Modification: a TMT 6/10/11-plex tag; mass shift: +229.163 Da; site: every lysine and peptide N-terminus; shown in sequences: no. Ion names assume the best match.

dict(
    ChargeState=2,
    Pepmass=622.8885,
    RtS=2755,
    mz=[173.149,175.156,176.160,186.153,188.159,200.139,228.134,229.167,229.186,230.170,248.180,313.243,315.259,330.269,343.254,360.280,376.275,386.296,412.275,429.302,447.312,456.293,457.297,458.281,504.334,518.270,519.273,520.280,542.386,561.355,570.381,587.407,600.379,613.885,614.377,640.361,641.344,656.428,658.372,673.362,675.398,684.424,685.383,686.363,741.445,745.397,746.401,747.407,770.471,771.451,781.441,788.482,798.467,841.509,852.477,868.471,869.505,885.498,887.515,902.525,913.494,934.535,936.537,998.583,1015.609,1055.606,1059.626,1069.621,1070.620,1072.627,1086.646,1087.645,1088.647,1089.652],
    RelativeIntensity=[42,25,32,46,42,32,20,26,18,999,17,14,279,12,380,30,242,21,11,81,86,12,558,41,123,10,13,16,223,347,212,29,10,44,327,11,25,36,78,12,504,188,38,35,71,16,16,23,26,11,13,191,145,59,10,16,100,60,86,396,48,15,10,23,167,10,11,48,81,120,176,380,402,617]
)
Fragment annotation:
m/z 376.275: y1
m/z 447.312: y2
m/z 561.355: y3
m/z 675.398: y4
m/z 788.482: y5
m/z 902.525: y6
m/z 343.254: b1
m/z 457.297: b2
m/z 570.381: b3
m/z 684.424: b4
m/z 798.467: b5
m/z 869.505: b6
m/z 658.372: y4-NH3
m/z 771.451: y5-NH3
m/z 885.498: y6-NH3
m/z 781.441: b5-NH3
m/z 852.477: b6-NH3
m/z 315.259: a1
m/z 429.302: a2
m/z 542.386: a3
m/z 656.428: a4
m/z 770.471: a5
m/z 841.509: a6
m/z 613.885: parent-H2O²⁺
m/z 614.377: parent-NH3²⁺
m/z 200.139: int NI-CO
m/z 228.134: int NI
m/z 230.170: intact tag
Call: LNINNAK, 0.70; none of these, 0.30
Neutral mass: 1243.762 Da

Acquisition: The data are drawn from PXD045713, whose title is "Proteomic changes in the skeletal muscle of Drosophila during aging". Species of origin: Drosophila melanogaster. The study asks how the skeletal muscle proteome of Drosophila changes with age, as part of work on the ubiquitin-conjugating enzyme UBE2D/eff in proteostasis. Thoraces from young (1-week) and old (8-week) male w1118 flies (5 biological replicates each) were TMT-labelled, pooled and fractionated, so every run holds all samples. Sample details: run type: fraction series; strain: w1118; material: thorax (skeletal muscle), male; mixed conditions: age 1 week and 8 weeks; fraction: 5. The proteins had been digested by trypsin. Instrument: Orbitrap Fusion; fragmentation: HCD.